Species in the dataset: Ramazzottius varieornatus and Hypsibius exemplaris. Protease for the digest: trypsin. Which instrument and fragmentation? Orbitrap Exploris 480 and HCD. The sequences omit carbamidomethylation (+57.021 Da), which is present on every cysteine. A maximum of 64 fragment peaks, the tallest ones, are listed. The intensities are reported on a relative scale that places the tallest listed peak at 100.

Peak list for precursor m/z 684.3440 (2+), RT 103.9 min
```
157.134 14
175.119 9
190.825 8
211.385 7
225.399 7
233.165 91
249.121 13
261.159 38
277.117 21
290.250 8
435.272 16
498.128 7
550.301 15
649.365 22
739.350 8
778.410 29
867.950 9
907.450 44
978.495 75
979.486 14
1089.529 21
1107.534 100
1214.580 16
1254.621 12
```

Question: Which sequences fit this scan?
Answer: LFEAEEVDLFR
Probability correct: 0.99

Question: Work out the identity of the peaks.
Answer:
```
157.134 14 [unassigned]
175.119 9 [y1]
190.825 8 [unassigned]
211.385 7 [unassigned]
225.399 7 [unassigned]
233.165 91 [a2]
249.121 13 [unassigned]
261.159 38 [b2]
277.117 21 [int(FE)]
290.250 8 [unassigned]
435.272 16 [y3]
498.128 7 [unassigned]
550.301 15 [y4]
649.365 22 [y5]
739.350 8 [unassigned]
778.410 29 [y6]
867.950 9 [unassigned]
907.450 44 [y7]
978.495 75 [y8]
979.486 14 [unassigned]
1089.529 21 [y9-H2O]
1107.534 100 [y9]
1214.580 16 [unassigned]
1254.621 12 [y10]
```

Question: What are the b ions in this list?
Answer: b2.